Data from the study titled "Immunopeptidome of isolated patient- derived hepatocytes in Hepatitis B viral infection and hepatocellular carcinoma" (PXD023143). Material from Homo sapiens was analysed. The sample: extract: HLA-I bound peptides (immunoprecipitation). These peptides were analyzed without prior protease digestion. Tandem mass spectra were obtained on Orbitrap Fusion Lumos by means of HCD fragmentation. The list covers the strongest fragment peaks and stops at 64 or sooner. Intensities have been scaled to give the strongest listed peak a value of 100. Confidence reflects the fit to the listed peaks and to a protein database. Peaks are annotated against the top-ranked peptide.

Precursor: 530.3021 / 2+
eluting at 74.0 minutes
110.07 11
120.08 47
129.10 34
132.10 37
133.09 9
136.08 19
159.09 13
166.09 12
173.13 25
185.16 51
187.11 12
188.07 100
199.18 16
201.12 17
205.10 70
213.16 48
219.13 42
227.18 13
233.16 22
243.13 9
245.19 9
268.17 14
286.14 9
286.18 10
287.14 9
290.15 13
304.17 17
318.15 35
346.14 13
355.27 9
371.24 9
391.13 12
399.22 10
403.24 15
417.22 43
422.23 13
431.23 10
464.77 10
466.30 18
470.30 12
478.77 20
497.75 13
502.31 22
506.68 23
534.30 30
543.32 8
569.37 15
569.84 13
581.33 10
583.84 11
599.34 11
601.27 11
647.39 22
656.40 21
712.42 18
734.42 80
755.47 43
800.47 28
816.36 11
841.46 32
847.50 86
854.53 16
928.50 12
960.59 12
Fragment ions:
  132.10 y1
  219.13 y2
  355.27 b3
  470.30 b4
  599.34 b5
  712.42 b6
  841.46 b7
  928.50 b8
  201.12 y2-H2O
  581.33 b5-H2O
Match: KLLDEIESL - 0.90
Modifications: none
Chemical formula: C47H82N10O17
Protein match: Rab11 family-interacting protein 3 (RAB11FIP3, O75154)
Location: 578-586
Taxon: Homo sapiens